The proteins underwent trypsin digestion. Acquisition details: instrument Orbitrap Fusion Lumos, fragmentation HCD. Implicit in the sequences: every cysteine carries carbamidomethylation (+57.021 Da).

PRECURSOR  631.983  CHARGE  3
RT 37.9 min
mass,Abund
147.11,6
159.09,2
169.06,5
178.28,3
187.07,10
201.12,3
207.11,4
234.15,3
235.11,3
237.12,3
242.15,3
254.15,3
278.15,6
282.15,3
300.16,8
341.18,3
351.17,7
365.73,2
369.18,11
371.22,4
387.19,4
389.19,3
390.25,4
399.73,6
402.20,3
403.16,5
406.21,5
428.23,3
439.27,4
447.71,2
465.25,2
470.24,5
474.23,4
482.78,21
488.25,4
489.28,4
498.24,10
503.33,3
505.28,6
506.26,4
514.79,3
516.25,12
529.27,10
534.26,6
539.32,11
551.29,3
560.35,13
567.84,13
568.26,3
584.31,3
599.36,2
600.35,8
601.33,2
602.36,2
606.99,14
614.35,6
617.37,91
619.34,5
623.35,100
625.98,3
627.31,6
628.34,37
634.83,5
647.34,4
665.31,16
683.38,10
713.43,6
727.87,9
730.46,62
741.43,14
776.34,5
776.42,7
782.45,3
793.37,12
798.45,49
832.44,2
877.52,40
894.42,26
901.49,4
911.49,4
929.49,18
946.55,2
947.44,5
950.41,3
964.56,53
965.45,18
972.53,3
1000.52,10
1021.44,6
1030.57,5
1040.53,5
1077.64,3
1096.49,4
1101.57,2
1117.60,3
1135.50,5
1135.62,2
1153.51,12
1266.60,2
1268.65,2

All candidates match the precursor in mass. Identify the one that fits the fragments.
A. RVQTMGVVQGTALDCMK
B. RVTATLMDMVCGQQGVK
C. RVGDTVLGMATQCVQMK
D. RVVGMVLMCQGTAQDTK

C (RVGDTVLGMATQCVQMK).

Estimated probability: 0.99
Labelled peaks:
* 147.11 = y1
* 278.15 = y2
* 371.22 = b7^2
* 389.19 = y3-NH3
* 399.73 = b8^2
* 406.21 = y3
* 428.23 = b4
* 447.71 = y7^2
* 465.25 = b9^2
* 474.23 = y8-H2O^2
* 488.25 = y4-NH3
* 505.28 = y4
* 529.27 = b5
* 551.29 = b11^2
* 568.26 = y10-H2O^2
* 600.35 = a6
* 625.98 = prec-H2O^3
* 628.34 = b6
* 665.31 = y5
* 713.43 = a7
* 741.43 = b7
* 776.34 = y6-NH3
* 793.37 = y6
* 798.45 = b8
* 894.42 = y7
* 901.49 = a9
* 929.49 = b9
* 947.44 = y8-H2O
* 965.45 = y8
* 972.53 = a10
* 1000.52 = b10
* 1096.49 = y9
* 1101.57 = b11
* 1135.50 = y10-H2O
* 1153.51 = y10
* 1266.60 = y11